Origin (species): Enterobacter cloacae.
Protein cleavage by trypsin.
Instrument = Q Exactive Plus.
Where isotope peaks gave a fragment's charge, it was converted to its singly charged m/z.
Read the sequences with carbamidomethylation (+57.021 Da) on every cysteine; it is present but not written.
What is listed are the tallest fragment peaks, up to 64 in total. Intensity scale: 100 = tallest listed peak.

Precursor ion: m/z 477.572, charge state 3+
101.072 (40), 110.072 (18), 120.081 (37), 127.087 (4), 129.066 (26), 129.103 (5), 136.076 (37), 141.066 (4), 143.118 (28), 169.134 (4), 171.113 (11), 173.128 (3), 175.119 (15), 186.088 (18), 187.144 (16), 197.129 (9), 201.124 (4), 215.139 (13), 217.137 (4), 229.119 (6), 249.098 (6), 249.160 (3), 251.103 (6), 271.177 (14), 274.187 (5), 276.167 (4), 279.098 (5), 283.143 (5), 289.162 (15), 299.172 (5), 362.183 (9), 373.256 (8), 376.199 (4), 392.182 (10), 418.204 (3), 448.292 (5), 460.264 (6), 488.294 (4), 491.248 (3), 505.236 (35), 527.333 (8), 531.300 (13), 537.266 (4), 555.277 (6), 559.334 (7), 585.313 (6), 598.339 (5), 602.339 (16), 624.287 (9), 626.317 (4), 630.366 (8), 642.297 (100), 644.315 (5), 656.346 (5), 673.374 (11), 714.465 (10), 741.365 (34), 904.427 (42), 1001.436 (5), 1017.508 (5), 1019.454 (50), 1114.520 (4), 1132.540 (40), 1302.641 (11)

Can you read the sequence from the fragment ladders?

The precursor at m/z 477.572 with charge 3+ has a neutral mass of 1429.694 Da.

y ladder, read from the C-terminal end, beginning with water plus a proton (19.018):
y1 175.119: +156.101 = R
y2 289.162: +114.043 = N
y3 418.204: +129.042 = E
y4 505.236: +87.032 = S
y5 642.297: +137.061 = H
y6 741.365: +99.068 = V
y7 904.427: +163.062 = Y
y8 1019.454: +115.027 = D
y9 1132.540: +113.086 = L/I
y11 1302.641: +170.101 = maybe A + V, or G + L/I; order not shown
End of the y ladder to MH+: 128.06 = maybe Q, or A + G; order not shown

For the b series, read from the N-terminus and start from a proton (1.007):
b? 129.066: +128.059 = maybe Q, or A + G; order not shown
b? 186.088: +57.022 = G
b? 299.172: +113.084 = L/I

Combined: (128.059 Da)GLLDYVHSENR. These steps give only the mass of each gap. Read L as L or I.

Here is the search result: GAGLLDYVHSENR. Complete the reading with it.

- GA: calculated 128.059, observed 128.059
Whole peptide: calculated 1429.695 Da, measured 1429.694.

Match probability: 0.99
Peak annotations: a(2) = 101.072 | H immonium = 110.072 | b(2) = 129.066 | Y immonium = 136.076 | internal GL-CO = 143.118 | internal GL = 171.113 | y(1) = 175.119 | b(3) = 186.088 | internal LD-CO = 201.124 | internal LD = 229.119 | internal DY-CO = 251.103 | a(4) = 271.177 | internal DY = 279.098 | y(2) = 289.162 | b(4) = 299.172 | y(6)-H2O++ = 362.183 | internal LDY = 392.182 | y(3) = 418.204 | internal LDYV = 491.248 | y(4) = 505.236 | y(5)-H2O = 624.287 | y(5) = 642.297 | y(6) = 741.365 | y(7) = 904.427 | y(8)-H2O = 1001.436 | y(8) = 1019.454 | y(9)-H2O = 1114.520 | y(9) = 1132.540 | y(11) = 1302.641